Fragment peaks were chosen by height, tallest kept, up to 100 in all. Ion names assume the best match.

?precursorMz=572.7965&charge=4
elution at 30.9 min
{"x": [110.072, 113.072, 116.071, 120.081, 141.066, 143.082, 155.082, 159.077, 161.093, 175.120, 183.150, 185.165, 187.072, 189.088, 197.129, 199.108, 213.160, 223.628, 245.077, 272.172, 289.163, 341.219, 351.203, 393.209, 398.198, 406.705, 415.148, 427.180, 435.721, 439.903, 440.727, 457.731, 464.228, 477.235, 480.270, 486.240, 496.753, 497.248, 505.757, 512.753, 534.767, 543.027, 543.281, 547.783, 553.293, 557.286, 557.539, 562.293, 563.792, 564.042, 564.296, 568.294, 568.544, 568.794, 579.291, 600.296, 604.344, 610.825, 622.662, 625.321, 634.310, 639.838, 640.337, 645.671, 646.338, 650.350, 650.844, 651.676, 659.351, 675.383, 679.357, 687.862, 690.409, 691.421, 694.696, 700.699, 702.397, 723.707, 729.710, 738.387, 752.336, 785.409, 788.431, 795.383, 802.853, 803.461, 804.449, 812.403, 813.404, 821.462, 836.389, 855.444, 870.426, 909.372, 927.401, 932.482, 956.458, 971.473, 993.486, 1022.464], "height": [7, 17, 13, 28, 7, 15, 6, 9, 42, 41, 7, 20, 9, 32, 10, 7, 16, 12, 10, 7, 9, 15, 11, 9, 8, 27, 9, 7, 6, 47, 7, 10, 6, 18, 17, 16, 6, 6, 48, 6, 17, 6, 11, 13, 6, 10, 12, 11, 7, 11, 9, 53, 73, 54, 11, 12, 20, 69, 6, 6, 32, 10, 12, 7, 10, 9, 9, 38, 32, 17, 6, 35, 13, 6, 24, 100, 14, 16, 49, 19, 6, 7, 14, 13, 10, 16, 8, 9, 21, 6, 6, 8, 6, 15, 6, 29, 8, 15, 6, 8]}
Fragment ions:
700.699 → y19+++
568.544 → precursor-NH3++++
610.825 → y11++
568.794 → precursor-NH3++++ iso1
568.294 → precursor-H2O++++
729.710 → y20+++
505.757 → y9++
439.903 → y12+++
161.093 → a2
175.120 → y1
651.676 → y18+++
687.862 → y13++
189.088 → b2
659.351 → y12++
120.081 → Imm-F
406.705 → y7++
813.404 → b7
738.387 → y14++
477.235 → b9-H2O++
534.767 → b10++
486.240 → b9++
971.473 → b9
640.337 → b12++ iso1
223.628 → y3++
562.293 → y10++
579.291 → b5
639.838 → b12++
457.731 → b8++
812.403 → y7
159.077 → TG internal
650.350 → y12-H2O++
650.844 → y12-NH3++
855.444 → y16++
398.198 → b7-H2O++
110.072 → Imm-H
785.409 → a7
141.066 → TG-H2O internal
199.108 → PT internal
496.753 → y9-H2O++
679.357 → b13-H2O++
622.662 → y17+++
553.293 → y10-H2O++
155.082 → GP internal
993.486 → y9-NH3
497.248 → y9-NH3++
Putative IDs:
* TSFSRPHTGPPLPTPGPDRDR: 0.99
Mods: none | Molecular formula: C99H154N32O31 | Calculated mass: 2287.1458 Da | Mass error: +4.9 ppm | Matched intensity: 63% | Organism: Homo sapiens

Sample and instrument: The specimen is from Homo sapiens. The fragments were produced by HCD.